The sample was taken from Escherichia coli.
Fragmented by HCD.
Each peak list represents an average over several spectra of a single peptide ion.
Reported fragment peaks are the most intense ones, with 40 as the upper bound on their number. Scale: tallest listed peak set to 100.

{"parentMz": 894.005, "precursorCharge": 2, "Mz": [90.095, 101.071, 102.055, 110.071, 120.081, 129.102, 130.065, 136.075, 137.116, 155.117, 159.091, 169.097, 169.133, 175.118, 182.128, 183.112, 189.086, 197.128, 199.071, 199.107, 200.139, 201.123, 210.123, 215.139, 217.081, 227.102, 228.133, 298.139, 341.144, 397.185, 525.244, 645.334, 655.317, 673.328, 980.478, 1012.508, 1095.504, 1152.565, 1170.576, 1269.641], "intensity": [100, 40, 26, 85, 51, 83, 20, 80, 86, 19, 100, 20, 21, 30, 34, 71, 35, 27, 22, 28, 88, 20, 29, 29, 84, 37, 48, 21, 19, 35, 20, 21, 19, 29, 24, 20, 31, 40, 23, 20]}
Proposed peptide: QVWAGAIDTVGDK[Label:13C(6)15N(2)]VLAK[Label:13C(6)15N(2)]
Confidence: 0.60
Other contenders: anything else (confidence 0.40)
Labelled peaks: 101.07 -> a1 | 137.12 -> y1-H2O | 159.09 -> immonium W | 200.14 -> a2 | 210.12 -> b2-H2O | 228.13 -> b2 | 397.19 -> b3-NH3 | 525.24 -> b5-NH3